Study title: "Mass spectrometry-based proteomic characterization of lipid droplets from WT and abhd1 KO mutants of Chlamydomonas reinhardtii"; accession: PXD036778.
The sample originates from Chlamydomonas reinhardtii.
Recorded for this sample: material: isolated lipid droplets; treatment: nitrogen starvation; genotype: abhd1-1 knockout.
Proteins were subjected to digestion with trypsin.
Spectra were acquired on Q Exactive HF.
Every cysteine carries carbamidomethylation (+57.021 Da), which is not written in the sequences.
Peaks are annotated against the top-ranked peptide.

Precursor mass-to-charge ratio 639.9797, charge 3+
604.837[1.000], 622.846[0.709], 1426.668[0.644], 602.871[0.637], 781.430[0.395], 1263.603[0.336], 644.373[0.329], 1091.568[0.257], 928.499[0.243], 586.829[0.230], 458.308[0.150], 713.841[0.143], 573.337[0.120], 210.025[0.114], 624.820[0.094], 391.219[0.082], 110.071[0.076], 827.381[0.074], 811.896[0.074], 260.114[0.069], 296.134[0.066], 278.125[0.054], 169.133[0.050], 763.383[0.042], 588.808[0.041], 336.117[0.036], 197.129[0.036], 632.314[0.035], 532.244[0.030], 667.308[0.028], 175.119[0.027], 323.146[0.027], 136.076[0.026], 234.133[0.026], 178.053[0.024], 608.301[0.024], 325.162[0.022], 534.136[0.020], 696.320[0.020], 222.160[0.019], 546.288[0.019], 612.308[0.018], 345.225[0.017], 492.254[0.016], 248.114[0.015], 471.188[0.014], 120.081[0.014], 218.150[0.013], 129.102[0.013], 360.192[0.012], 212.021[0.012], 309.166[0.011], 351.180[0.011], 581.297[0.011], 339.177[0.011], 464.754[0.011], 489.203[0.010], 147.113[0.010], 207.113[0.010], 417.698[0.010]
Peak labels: 175.12 is y1 | 345.23 is y3 | 458.31 is y4 | 573.34 is y5 | 644.37 is y6 | 781.43 is y7 | 391.22 is y7^2 | 928.50 is y8 | 464.75 is y8^2 | 1091.57 is y9 | 546.29 is y9^2 | 1263.60 is y11 | 632.31 is y11^2 | 1426.67 is y12 | 713.84 is y12^2 | 763.38 is y13^2 | 811.90 is y14^2 | 296.13 is b3 | 492.25 is b5 | 827.38 is b8 | 278.13 is b3-H2O | 169.13 is int. PV-CO | 197.13 is int. PV | 336.12 is int. YGD | 360.19 is int. PVY | 532.24 is int. PVYGD | 110.07 is imm. H | 120.08 is imm. F | 136.08 is imm. Y
Plausible peptides:
* ASHPVYGDYFHADLVAR	0.99
Mods: none; Calculated mass: 1916.9169 Da; Mass error: +0.2 ppm; Bond coverage: 12 of 16; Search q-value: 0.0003; Protein: DUF1365-domain-containing protein (CHLRE_06g269300v5, A0A2K3DN87); Stretches of unproven order: A1-H3, G7-D8, V15-A16